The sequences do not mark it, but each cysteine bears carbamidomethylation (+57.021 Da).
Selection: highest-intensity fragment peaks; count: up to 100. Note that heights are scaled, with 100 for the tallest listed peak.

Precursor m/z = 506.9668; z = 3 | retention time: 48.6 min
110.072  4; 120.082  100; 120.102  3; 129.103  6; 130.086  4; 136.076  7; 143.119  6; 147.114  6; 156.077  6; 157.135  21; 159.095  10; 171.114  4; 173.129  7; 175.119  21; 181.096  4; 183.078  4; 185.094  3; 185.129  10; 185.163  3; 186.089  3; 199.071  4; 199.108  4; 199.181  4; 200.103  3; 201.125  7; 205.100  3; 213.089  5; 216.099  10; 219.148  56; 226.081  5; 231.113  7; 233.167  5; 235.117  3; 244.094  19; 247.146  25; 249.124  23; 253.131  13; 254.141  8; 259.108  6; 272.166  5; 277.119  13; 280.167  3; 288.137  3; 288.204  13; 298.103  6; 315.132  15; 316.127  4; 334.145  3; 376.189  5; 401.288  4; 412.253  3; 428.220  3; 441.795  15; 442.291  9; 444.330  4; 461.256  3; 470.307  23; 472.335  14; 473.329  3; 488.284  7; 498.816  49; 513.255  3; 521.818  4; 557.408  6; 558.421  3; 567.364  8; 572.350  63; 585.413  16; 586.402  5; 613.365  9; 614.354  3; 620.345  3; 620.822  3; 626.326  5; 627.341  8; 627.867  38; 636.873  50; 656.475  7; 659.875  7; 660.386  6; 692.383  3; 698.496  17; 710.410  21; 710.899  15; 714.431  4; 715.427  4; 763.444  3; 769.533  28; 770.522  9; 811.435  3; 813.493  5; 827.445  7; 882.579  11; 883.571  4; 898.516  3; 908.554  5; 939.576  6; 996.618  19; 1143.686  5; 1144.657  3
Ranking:
* VFEFGGPEVLK[Dimethyl]LR (0.90)
Monoisotopic mass: 1517.8606 Da
Precursor error: +11.8 ppm
Explained intensity: 54%
Bonds covered: 11 of 12
Species: Homo sapiens
Measured neutral mass: 1517.879 Da
Fragment assignments:
y1	175.119
y2	288.204
y3	444.330
y4	557.408
y5	656.475
y7	882.579
y7++	441.795
y8++	470.307
y9	996.618
y9++	498.816
y10	1143.686
y10++	572.350
y11++	636.873
y12++	710.410
b2	247.146
b3	376.189
y11-H2O++	627.867
a2	219.148
internal FG	205.100
internal FE-CO	249.124
internal FE-H2O	259.108
internal FE	277.119
immonium F	120.082

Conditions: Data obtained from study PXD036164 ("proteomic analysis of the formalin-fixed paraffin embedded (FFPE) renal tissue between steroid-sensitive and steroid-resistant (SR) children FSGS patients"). The analysed material came from Homo sapiens. Recorded for this sample: material: kidney biopsy, formalin-fixed paraffin-embedded; clinical group: focal segmental glomerulosclerosis (children). Digestion enzyme: trypsin. Acquired on Q Exactive HF with HCD.